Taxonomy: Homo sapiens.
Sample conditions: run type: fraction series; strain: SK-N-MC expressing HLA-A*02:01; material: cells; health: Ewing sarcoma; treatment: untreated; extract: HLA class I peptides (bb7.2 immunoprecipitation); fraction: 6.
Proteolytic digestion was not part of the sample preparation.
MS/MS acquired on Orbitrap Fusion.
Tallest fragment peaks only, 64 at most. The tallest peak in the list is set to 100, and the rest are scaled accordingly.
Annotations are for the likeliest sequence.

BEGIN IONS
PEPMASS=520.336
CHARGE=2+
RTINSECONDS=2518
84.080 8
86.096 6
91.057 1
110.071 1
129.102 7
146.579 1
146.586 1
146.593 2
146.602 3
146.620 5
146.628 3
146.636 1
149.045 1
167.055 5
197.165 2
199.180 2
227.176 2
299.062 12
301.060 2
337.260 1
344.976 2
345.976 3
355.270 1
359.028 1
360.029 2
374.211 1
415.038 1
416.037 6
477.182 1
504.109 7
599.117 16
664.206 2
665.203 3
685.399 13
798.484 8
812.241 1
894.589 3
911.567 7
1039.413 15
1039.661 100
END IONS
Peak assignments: 685.399 [y6], 798.484 [y7], 911.567 [y8], 355.270 [b3], 337.260 [b3-18], 1039.661 [parent], 84.080 [immonium K-17], 86.096 [immonium L/I]
Top hit: KLIPRNTVV, probability 75%; or KLLPRGATAL, probability 10%
The fragments do not clearly separate these candidates.
Observed mass: 1038.657 Da